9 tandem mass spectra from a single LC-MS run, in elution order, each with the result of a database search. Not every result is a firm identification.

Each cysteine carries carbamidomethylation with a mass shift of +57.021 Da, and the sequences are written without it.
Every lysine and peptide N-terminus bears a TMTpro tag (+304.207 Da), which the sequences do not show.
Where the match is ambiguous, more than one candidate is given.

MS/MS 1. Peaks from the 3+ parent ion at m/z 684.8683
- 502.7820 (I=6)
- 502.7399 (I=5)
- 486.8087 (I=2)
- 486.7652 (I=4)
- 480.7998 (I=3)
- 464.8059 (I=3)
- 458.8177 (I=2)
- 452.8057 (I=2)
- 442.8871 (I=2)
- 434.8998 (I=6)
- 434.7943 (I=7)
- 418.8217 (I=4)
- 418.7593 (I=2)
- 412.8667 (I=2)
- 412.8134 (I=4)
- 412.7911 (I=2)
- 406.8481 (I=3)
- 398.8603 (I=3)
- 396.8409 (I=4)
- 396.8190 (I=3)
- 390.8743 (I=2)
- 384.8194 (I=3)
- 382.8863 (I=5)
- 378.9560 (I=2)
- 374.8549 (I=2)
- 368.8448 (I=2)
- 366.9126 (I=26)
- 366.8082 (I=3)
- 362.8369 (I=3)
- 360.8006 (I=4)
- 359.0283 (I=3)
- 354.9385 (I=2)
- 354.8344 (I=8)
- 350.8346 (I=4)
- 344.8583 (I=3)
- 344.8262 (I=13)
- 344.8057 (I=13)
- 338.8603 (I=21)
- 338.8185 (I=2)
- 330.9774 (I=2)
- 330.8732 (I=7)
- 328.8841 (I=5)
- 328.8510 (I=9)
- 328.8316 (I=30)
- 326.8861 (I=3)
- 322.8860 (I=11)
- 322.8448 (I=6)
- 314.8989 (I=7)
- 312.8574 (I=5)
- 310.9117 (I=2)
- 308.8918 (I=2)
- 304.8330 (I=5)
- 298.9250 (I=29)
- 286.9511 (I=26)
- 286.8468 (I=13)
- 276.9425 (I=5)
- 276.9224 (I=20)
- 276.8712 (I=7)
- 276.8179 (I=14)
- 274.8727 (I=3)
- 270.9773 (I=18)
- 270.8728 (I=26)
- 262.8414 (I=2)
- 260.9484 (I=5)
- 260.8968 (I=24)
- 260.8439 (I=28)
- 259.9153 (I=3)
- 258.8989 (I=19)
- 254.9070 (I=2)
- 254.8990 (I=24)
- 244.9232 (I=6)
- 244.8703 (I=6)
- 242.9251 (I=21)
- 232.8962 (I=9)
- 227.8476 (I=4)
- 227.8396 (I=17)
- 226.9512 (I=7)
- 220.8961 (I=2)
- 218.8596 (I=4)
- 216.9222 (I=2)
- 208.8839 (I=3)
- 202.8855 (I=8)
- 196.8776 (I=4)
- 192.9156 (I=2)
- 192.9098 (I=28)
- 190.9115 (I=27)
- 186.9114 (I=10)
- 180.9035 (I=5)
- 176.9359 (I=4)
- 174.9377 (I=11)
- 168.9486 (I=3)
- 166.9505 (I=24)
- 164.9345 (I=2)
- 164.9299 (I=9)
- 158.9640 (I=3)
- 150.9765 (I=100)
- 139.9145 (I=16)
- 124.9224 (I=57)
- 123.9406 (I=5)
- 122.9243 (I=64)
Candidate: unknown

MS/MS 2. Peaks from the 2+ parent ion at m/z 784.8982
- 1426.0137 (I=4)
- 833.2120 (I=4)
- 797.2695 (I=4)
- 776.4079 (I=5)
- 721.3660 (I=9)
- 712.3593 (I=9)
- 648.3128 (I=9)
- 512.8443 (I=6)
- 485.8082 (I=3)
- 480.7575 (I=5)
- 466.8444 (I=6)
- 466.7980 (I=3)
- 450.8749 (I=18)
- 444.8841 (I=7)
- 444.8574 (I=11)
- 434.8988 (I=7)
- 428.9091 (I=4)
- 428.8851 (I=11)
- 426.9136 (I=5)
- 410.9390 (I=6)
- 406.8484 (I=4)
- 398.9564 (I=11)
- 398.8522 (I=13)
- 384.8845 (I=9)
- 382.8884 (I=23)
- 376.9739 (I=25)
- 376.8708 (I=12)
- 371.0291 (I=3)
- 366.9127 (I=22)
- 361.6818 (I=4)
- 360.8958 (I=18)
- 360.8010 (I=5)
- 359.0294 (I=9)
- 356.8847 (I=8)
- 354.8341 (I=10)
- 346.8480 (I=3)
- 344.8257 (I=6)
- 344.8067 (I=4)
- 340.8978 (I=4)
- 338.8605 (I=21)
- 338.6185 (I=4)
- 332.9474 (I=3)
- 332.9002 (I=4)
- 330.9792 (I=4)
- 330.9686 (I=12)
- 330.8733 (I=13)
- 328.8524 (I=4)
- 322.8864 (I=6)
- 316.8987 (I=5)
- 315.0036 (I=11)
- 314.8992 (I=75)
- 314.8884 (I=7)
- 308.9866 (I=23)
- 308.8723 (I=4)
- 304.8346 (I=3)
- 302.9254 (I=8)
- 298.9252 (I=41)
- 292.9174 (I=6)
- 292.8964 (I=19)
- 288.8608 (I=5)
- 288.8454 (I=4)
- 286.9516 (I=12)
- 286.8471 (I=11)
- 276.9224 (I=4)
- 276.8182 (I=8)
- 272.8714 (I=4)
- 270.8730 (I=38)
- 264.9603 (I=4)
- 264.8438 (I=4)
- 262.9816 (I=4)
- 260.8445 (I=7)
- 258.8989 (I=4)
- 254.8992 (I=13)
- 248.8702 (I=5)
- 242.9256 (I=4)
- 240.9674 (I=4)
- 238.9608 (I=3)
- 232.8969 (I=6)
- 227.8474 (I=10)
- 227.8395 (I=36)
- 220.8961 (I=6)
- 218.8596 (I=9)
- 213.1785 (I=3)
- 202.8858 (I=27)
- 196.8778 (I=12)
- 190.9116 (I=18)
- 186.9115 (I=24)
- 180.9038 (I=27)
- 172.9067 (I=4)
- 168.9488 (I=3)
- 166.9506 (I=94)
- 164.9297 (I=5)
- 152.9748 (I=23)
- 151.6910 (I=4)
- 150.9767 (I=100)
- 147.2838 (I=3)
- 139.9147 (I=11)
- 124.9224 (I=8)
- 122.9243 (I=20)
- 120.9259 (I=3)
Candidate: not identified

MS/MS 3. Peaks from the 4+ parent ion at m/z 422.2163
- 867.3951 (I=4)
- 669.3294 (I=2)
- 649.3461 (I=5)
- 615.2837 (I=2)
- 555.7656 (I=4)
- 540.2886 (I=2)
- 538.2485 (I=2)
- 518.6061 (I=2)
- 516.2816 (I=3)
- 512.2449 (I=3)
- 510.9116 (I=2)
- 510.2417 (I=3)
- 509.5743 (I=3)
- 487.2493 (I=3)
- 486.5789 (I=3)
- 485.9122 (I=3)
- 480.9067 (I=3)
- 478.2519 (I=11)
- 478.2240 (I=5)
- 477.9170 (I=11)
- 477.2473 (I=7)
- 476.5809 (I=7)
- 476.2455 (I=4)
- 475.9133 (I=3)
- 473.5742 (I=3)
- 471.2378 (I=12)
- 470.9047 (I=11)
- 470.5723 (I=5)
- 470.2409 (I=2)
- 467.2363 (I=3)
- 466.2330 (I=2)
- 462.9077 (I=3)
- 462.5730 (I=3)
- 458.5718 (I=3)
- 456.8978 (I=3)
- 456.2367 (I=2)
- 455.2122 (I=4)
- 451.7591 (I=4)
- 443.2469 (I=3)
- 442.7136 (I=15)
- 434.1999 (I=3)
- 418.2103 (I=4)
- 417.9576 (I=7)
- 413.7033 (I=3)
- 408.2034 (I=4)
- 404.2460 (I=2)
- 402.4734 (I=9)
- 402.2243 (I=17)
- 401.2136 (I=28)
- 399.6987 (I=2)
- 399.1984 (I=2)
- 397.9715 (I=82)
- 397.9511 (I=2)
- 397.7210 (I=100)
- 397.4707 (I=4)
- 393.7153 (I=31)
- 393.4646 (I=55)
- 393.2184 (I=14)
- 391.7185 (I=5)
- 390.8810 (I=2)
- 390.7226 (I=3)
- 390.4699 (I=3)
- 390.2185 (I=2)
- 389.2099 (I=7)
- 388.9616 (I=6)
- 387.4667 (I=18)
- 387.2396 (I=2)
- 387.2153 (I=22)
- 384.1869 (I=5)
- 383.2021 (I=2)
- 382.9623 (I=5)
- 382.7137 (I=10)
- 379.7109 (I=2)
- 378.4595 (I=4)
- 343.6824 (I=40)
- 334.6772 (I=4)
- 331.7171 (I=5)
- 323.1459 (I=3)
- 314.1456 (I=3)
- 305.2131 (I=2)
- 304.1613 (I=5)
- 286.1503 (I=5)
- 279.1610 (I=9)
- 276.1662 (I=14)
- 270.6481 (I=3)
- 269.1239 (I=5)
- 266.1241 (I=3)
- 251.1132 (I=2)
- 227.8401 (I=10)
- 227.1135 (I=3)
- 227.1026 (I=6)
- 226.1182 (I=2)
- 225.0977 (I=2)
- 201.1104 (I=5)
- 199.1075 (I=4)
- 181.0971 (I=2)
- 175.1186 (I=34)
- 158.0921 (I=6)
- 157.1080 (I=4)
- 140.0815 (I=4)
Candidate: RSRS(ph)EERPER
Certainty: 70%
Also possible: RS(ph)RSEERPER, probability 15%
The peaks do not settle the modification site.
Species: Homo sapiens
Assignments (first sequence): 157.1080 (y1-H2O); 158.0921 (y1-NH3); 175.1186 (y1); 201.1104 (y3++); 270.6481 (y4-NH3++); 279.1610 (y4++); 286.1503 (y2-H2O); 304.1613 (y2); 305.2131 (intact tag); 334.6772 (y5-H2O++); 343.6824 (y5++); 383.2021 (y3-H2O); 384.1869 (y3-NH3); 387.2396 (b4-H3PO4++); 397.7210 (prec-H3PO4++++); 397.9715 (prec-H3PO4++++ M+1); 399.1984 (y6-H2O++); 401.2136 (y3); 408.2034 (y6++); 417.9576 (prec-NH3++++); 418.2103 (prec-NH3++++ M+1); 442.7136 (y7-H3PO4++); 451.7591 (b5-H3PO4++); 512.2449 (EERP internal); 516.2816 (b6-H3PO4++); 540.2886 (y4-NH3); 669.3294 (y5-NH3)

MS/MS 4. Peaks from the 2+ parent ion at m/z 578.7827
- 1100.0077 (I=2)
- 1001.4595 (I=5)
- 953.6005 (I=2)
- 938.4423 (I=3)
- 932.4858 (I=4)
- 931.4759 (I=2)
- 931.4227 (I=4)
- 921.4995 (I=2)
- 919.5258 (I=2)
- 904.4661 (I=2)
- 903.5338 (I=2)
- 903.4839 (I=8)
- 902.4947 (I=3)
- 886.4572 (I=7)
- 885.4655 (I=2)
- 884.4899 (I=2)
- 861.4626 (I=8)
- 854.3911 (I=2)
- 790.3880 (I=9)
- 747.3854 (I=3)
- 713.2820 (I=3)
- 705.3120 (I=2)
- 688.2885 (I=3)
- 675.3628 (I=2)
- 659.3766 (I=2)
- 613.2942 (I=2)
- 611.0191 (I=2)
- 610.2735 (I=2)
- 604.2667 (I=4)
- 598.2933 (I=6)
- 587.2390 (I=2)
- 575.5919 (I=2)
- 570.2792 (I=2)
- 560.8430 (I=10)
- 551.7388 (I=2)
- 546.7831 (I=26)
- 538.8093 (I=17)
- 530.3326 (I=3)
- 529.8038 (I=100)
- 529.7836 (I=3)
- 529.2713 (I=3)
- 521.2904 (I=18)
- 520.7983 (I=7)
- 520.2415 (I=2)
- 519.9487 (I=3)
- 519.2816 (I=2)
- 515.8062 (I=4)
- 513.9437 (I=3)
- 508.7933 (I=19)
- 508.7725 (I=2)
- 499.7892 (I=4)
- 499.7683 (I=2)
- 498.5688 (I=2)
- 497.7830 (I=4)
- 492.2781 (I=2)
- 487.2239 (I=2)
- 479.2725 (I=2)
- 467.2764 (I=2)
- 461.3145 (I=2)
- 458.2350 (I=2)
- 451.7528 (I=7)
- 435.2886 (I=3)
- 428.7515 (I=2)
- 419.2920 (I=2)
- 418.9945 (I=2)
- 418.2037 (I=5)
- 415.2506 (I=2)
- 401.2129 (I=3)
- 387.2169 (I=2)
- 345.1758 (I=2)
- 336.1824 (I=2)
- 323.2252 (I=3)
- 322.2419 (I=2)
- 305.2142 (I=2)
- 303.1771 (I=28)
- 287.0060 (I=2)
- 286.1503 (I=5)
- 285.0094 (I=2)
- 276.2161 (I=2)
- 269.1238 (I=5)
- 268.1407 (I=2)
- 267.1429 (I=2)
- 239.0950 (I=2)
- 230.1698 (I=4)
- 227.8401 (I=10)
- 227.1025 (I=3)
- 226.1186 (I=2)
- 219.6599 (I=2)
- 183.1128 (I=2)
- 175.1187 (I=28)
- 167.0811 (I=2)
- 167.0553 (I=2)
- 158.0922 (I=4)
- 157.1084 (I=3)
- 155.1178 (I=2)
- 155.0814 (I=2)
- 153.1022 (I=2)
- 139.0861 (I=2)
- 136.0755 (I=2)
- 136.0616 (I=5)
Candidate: M(ox)TADDQR
Certainty: 80%
Assignments: 157.1084 (y1-H2O); 158.0922 (y1-NH3); 175.1187 (y1); 286.1503 (y2-NH3); 303.1771 (y2); 305.2142 (intact tag); 418.2037 (y3); 546.7831 (prec-CH4SO++); 587.2390 (y5-NH3); 604.2667 (y5); 675.3628 (b4-CH4SO); 688.2885 (y6-NH3); 705.3120 (y6); 790.3880 (b5-CH4SO); 854.3911 (b5)

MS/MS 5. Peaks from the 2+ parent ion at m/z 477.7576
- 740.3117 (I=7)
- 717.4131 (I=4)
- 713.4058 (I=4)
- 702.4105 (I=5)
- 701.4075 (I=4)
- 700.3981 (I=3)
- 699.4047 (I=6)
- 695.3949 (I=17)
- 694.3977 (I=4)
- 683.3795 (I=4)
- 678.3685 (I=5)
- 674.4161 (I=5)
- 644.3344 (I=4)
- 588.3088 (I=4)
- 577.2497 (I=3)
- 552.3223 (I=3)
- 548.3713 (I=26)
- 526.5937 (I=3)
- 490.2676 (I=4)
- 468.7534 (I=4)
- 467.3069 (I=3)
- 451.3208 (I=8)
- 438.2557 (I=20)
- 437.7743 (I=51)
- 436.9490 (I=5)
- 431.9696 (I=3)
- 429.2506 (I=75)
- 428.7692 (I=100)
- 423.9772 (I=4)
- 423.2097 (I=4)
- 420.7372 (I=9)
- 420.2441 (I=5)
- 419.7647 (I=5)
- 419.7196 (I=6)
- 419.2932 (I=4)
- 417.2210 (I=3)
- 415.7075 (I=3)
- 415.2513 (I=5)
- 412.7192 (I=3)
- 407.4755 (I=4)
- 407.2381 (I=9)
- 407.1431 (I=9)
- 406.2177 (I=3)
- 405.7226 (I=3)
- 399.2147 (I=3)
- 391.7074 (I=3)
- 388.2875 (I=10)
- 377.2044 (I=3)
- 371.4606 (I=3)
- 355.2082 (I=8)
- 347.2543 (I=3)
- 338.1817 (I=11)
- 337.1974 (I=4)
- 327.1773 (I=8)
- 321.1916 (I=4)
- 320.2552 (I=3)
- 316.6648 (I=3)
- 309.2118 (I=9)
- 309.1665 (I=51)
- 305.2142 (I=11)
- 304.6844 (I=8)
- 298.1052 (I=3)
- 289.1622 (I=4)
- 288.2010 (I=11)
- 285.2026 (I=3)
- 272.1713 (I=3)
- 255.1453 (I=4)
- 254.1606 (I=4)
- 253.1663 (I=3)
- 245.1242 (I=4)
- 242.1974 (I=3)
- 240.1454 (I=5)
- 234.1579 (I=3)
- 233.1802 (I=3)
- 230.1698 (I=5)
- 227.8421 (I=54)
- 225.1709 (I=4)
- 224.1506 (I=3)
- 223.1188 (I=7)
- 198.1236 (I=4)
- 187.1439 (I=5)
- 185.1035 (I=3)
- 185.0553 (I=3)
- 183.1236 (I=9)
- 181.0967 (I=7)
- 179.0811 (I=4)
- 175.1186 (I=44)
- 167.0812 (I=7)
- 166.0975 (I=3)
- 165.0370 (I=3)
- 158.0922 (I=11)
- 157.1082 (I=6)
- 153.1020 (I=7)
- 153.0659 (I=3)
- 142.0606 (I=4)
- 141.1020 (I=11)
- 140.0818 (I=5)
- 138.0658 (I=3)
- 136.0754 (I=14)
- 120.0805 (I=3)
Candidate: not identified

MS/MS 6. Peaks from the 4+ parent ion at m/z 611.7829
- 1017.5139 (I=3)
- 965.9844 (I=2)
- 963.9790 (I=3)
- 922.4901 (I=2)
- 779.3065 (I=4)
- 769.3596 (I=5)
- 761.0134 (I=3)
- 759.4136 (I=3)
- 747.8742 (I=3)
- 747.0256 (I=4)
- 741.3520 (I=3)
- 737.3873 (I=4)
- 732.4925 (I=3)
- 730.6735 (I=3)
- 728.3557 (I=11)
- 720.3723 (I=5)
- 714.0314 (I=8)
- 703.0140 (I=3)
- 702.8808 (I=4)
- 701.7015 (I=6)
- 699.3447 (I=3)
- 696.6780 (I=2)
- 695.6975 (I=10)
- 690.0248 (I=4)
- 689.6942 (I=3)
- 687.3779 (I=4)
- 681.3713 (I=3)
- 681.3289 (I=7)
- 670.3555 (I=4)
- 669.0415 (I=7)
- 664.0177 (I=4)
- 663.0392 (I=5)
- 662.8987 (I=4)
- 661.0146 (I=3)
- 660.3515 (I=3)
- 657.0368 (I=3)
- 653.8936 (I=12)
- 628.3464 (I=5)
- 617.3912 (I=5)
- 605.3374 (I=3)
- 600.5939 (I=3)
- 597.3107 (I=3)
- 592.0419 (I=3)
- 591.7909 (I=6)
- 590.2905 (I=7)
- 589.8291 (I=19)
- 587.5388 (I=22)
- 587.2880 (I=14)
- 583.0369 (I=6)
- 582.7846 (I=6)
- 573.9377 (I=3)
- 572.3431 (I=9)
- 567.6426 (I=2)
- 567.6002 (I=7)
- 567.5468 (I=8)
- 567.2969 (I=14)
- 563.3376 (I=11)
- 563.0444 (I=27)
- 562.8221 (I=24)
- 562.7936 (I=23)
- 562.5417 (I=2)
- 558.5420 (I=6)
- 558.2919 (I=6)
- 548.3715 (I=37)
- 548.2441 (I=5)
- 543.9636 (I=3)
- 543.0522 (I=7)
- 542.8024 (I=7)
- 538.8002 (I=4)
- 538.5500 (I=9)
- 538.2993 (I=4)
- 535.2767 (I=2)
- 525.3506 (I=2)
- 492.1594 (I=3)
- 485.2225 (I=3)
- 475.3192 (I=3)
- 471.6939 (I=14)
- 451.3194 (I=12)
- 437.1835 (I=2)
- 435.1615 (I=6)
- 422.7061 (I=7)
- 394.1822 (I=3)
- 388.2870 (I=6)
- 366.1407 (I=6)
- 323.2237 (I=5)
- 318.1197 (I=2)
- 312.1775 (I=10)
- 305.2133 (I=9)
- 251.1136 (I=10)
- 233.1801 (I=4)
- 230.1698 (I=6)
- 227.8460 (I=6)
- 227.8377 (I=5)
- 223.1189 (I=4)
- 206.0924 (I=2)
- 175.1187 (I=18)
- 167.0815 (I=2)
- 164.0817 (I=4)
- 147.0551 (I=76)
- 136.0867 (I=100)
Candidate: unidentified

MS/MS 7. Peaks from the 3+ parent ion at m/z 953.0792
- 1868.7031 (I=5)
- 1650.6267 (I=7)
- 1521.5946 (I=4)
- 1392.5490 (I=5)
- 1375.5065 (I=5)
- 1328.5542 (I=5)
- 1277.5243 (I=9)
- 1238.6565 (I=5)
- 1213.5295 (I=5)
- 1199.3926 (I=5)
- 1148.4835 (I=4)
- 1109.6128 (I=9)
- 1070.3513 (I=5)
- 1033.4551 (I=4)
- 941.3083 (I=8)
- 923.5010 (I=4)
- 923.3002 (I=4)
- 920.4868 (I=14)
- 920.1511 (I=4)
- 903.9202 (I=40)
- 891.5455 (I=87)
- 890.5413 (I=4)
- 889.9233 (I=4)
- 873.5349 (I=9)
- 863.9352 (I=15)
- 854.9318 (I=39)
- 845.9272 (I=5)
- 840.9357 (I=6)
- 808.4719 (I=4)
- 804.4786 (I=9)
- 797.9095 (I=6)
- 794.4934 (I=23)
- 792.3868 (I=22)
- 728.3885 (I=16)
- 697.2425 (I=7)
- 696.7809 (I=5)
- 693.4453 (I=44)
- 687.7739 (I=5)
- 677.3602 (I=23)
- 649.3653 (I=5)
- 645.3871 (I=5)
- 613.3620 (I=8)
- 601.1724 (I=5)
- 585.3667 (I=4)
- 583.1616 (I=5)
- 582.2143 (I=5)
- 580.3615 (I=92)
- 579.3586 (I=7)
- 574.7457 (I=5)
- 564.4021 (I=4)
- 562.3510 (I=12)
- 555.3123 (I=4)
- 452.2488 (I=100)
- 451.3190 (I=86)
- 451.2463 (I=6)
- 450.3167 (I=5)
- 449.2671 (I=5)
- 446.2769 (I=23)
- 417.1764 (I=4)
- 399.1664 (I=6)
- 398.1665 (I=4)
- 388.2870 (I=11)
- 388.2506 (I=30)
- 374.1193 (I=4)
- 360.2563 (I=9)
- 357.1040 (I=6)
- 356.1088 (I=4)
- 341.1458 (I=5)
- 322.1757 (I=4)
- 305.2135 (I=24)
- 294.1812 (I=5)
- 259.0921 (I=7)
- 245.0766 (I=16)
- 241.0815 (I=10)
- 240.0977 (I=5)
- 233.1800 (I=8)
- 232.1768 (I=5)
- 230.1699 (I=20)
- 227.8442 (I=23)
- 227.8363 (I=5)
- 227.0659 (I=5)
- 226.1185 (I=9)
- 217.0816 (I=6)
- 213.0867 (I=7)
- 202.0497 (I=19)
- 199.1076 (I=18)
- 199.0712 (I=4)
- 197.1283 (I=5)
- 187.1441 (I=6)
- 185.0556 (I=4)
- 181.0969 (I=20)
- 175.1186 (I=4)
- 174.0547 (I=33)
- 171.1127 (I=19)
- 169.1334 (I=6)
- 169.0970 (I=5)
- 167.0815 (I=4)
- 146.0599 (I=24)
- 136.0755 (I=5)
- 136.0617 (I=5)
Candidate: no peptide assigned

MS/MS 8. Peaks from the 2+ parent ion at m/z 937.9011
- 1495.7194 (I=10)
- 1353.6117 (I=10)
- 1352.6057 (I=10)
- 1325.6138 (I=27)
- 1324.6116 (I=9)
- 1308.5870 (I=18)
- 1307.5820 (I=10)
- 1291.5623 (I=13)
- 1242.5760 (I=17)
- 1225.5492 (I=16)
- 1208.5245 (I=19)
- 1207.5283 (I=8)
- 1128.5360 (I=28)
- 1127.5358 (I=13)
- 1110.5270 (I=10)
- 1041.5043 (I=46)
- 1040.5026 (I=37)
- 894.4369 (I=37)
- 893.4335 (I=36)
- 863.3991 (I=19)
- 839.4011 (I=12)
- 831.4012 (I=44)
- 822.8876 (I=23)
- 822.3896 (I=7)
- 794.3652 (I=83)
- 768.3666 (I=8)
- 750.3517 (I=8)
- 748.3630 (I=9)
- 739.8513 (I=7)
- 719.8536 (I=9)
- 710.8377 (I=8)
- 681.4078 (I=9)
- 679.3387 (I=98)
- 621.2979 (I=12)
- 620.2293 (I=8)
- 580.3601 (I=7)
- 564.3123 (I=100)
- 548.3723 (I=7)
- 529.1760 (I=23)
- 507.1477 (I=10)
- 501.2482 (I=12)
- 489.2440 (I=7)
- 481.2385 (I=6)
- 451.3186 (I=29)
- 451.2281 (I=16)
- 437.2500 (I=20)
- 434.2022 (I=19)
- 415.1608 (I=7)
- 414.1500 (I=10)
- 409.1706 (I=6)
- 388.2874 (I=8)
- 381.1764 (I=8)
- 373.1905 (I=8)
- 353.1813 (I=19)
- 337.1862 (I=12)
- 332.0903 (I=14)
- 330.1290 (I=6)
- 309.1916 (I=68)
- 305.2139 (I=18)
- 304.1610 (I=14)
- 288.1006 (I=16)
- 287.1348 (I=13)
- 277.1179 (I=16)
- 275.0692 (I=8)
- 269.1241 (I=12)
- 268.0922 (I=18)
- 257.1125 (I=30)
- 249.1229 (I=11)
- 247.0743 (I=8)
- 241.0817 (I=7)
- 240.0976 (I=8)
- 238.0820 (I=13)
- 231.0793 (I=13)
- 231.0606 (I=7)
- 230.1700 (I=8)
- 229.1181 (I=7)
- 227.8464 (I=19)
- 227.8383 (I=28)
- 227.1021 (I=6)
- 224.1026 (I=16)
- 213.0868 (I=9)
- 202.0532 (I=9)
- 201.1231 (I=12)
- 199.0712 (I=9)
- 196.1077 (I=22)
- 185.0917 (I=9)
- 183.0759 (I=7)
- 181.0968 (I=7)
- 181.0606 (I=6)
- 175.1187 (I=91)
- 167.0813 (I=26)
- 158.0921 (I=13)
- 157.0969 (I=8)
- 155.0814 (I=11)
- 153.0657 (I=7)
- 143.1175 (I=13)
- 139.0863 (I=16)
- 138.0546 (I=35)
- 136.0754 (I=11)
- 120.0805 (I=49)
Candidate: no reliable match

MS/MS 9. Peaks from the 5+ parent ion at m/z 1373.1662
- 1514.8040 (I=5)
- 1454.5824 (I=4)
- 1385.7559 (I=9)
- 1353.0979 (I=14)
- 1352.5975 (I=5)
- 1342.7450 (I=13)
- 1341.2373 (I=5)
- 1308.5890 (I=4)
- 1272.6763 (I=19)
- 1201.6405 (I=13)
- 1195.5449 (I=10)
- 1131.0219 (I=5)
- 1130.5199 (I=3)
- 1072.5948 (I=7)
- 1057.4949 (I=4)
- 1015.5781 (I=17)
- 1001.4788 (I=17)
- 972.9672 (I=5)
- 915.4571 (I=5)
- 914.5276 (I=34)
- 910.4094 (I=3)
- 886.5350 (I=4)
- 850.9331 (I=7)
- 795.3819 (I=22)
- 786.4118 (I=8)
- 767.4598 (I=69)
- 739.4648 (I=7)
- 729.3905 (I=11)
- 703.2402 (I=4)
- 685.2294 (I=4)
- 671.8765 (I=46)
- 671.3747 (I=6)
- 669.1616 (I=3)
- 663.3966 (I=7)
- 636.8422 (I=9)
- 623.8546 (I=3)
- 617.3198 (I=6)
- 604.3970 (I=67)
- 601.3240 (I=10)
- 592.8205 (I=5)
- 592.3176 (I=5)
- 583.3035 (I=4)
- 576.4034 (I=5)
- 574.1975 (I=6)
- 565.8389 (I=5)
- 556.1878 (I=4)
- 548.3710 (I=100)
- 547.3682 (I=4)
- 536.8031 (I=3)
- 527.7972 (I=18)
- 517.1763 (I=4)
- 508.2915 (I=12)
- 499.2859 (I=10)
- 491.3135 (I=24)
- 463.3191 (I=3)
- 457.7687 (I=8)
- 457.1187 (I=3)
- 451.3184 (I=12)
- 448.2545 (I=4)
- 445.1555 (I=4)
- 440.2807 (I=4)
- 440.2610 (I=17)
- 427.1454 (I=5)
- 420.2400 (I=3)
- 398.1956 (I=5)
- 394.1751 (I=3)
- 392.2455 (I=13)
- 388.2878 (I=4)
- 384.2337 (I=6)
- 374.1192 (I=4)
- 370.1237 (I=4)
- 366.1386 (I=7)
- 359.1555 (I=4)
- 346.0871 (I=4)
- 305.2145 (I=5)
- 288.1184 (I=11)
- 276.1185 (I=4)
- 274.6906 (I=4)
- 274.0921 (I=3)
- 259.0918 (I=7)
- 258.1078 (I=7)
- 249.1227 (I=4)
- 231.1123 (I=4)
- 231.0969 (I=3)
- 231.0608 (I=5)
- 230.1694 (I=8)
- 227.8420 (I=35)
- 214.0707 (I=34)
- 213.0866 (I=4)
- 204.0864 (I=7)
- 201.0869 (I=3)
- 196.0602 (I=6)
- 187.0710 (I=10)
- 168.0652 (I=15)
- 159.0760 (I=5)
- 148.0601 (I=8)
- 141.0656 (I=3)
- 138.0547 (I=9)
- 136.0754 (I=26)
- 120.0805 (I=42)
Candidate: not identified

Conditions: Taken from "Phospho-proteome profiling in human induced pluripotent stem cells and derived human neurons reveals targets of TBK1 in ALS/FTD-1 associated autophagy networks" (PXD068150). Species of origin: Homo sapiens. Experimental condition: method: TMTpro 18-plex, Orbitrap HCD MS2. The digesting enzyme was trypsin. Precursor fragmentation: HCD.